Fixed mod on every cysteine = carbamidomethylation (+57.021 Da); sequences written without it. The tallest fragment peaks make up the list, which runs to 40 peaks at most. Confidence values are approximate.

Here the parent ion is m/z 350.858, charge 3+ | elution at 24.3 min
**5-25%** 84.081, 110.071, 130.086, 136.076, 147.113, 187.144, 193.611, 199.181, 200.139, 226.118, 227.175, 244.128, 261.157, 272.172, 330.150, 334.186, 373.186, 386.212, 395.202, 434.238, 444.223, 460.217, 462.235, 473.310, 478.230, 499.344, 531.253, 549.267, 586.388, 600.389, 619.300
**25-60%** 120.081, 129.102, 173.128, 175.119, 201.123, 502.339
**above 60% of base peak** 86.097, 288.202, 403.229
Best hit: DKFSAVDIR
Confidence in the match: 99%
Modified residues: none
Molecular formula: C46H75N13O15
Matched intensity: 54%
Backbone bonds with an ion: 6 of 8
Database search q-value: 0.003
Protein match: Small ribosomal subunit protein uS9 (PSYICH_LOCUS1641, A0A9P0G587)
Position in protein: 67-75
Precursor neutral mass: 1049.552 Da
Order not shown by the fragments: D1-K2, F3-S4
Annotated peaks: K-NH3 immonium 84.081, L/I immonium 86.097, F immonium 120.081, y1 175.119, b2-H2O 226.118, b2 244.128, y2 288.202, b3-H2O 373.186, y3 403.229, int KFSA 434.238, b4-H2O 460.217, b4 478.230, b5-H2O 531.253, b5 549.267

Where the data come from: Origin (species): Psylliodes chrysocephalus. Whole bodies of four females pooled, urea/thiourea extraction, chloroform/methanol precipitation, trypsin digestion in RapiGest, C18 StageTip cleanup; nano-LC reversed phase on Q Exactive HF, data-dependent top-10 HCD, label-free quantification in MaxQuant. Experimental condition: material: whole body, adult females (pool of 4). Protein digestion was performed with trypsin. The technique used to fragment the peptides was HCD.